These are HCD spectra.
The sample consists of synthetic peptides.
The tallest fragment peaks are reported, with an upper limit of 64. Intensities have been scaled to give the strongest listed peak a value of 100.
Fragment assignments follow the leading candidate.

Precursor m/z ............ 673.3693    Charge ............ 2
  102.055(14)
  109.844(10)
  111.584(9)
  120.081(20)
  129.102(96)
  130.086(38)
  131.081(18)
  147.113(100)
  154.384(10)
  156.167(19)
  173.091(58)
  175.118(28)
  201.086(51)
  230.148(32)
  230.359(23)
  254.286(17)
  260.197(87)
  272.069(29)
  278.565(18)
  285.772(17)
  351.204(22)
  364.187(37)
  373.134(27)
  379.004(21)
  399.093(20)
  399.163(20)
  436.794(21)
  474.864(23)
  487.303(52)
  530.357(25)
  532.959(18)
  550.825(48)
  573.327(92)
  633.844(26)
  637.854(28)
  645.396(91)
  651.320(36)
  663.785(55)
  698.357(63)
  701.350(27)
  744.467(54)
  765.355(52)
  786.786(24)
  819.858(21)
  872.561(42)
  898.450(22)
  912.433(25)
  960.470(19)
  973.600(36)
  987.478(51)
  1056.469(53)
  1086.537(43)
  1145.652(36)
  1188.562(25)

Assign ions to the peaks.
147.113 y1, 129.102 y1-H2O, 573.327 y11++, 645.396 y6, 260.197 y2, 173.091 a2, 744.467 y7, 487.303 y9++, 987.478 b10, 201.086 b2, 1086.537 b11, 872.561 y8, 130.086 y1-NH3, 1145.652 y11, 973.600 y9, 230.148 int TK, 637.854 y12++, 701.350 b7, 373.134 b4, 102.055 imm E

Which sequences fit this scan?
{"AEGDTKVSQAVLK": "near certain, 99%"}